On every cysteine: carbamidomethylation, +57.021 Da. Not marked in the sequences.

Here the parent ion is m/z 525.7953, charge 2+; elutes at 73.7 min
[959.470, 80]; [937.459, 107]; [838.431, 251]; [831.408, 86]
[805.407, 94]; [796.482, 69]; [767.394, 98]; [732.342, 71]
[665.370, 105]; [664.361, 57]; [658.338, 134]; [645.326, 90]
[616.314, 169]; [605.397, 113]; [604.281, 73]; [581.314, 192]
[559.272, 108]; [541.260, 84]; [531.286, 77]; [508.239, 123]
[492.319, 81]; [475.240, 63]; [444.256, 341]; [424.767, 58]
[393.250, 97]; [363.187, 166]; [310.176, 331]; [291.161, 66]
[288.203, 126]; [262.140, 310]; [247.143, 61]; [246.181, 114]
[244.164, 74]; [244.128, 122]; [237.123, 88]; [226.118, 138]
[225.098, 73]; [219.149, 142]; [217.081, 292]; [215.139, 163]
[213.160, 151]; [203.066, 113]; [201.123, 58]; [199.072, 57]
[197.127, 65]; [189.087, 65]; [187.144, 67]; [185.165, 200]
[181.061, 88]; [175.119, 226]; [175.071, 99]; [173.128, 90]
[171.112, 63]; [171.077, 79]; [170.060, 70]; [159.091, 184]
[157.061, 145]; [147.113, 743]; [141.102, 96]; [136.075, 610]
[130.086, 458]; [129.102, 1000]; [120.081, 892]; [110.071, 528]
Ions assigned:
| m/z | ion |
|---|---|
| 147.11 | y1 |
| 246.18 | y2 |
| 393.25 | y3 |
| 492.32 | y4 |
| 605.40 | y5 |
| 424.77 | y7++ |
| 203.07 | b2 |
| 559.27 | b5 |
| 658.34 | b6 |
| 805.41 | b7 |
| 129.10 | y1-H2O |
| 130.09 | y1-NH3 |
| 541.26 | b5-H2O |
| 175.07 | a2 |
| 120.08 | imm. F |
Top hit: SDDKLVFVK, probability 99%
Modified residues: none; Calculated mass: 1049.5757 Da; Matched intensity: 37%; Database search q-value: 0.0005; Protein: Anoctamin-6 (Ano6, Q6P9J9); Protein positions: 119-127; Taxon: Mus musculus; Measured neutral mass: 1049.576 Da; Specificity: one end was not made by the enzyme; Residues whose order the peaks leave open: S1-D2, D3-K4

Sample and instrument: Sample species: Mus musculus. Digestion protease: trypsin. Tandem mass spectra were obtained on Orbitrap Exploris 480 by means of HCD fragmentation.